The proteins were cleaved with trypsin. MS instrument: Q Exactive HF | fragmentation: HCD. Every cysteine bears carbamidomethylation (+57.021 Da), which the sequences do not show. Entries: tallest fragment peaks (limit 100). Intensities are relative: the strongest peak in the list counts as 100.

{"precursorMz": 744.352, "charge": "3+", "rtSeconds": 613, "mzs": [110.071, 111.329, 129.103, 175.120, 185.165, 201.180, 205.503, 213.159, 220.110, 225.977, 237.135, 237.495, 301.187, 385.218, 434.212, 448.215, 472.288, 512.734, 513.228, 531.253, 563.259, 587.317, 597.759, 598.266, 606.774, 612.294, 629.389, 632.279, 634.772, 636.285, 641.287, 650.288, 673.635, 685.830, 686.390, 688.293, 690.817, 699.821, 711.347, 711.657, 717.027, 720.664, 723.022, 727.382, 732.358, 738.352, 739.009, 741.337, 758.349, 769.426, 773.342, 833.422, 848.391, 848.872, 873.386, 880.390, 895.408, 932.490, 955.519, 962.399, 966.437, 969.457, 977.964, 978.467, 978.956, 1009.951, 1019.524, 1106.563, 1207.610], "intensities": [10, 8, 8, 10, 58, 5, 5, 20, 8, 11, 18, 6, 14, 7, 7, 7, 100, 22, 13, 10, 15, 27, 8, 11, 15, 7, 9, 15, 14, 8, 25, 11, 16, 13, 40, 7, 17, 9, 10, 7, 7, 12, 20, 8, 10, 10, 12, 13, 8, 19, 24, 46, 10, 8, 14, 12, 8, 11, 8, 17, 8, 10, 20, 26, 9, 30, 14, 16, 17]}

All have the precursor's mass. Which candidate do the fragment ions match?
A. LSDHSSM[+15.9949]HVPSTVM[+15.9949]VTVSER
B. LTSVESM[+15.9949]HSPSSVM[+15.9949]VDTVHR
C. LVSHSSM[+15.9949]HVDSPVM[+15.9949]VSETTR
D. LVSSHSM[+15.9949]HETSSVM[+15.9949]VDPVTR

Choose D, LVSSHSM[+15.9949]HETSSVM[+15.9949]VDPVTR. Number of matched b and y ions: 2 for A, 1 for B, 7 for C and 22 for D.

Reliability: 99%
Fragment matches:
110.071,immonium H
175.120,y1
185.165,a2
213.159,b2
448.215,b8²⁺
472.288,y4
512.734,b9²⁺
563.259,b10²⁺
587.317,y5
597.759,b11-H2O²⁺
598.266,b11-H2O²⁺ M+1
606.774,b11²⁺
641.287,b12-H2O²⁺
650.288,b12²⁺
673.635,y18³⁺
686.390,y6
690.817,b13-H2O²⁺
699.821,b13²⁺
723.022,precursor-CH4SO³⁺
738.352,precursor-H2O³⁺
758.349,b7
769.426,y7-CH4SO
773.342,b14²⁺
833.422,y7
880.390,b16²⁺
895.408,b8
932.490,y8
955.519,y9-CH4SO
966.437,y17²⁺
969.457,b18-H2O²⁺
1009.951,y18²⁺
1019.524,y9
1106.563,y10
1207.610,y11